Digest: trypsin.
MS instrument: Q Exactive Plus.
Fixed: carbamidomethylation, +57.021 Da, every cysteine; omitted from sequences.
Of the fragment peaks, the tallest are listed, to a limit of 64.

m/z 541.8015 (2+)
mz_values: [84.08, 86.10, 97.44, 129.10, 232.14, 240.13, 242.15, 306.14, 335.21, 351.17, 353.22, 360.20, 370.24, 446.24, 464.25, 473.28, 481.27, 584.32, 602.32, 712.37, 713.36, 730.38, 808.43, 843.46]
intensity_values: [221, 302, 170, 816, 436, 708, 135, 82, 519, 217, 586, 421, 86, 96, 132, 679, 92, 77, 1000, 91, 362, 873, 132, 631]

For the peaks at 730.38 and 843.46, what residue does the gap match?
Between the peaks lies a gap of 113.08, matching leucine or isoleucine (L/I), for which the residue mass is 113.08.

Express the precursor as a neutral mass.
The value is 1081.588 Da, the product of (m/z − 1.00728) and 2.

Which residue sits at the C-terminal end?
Arginine, symbol R.

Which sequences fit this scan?
[-17.0265]-QKLQELQGR
Conf.: firm, 99%

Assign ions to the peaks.
mz,ion
84.08,imm. K-NH3
86.10,imm. L/I
232.14,y2
240.13,b2
242.15,int LQ
335.21,b3-H2O
353.22,b3
360.20,y3
370.24,int KLQ
464.25,b4-NH3
473.28,y4
481.27,b4
584.32,y5-H2O
602.32,y5
712.37,y6-H2O
713.36,y6-NH3
730.38,y6
843.46,y7